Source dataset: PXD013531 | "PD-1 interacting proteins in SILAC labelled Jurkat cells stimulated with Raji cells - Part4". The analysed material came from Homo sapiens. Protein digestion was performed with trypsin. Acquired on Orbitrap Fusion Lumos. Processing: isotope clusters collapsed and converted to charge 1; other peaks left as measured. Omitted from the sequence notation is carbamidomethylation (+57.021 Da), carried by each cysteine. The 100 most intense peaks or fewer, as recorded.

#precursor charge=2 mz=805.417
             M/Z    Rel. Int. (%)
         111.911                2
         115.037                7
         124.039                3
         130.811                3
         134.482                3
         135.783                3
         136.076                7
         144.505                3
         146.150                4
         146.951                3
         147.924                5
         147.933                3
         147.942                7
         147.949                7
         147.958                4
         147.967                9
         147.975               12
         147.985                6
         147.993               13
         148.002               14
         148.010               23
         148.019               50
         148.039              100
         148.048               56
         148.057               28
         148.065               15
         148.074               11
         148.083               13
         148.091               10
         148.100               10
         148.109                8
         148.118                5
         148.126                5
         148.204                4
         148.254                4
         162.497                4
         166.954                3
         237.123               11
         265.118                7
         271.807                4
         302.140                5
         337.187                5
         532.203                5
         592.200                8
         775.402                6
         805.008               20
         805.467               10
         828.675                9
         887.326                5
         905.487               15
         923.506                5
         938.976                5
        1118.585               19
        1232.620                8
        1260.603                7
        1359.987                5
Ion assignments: 775.402 y6, 1118.585 y9, 1232.620 y10, 265.118 b2, 237.123 a2, 136.076 imm(Y)
Top hit: TYINPFVSFLDQR(+10) (20%) or TYINPFVSFIDQR(+10) (20%)
The I/L forms fit the peaks equally well.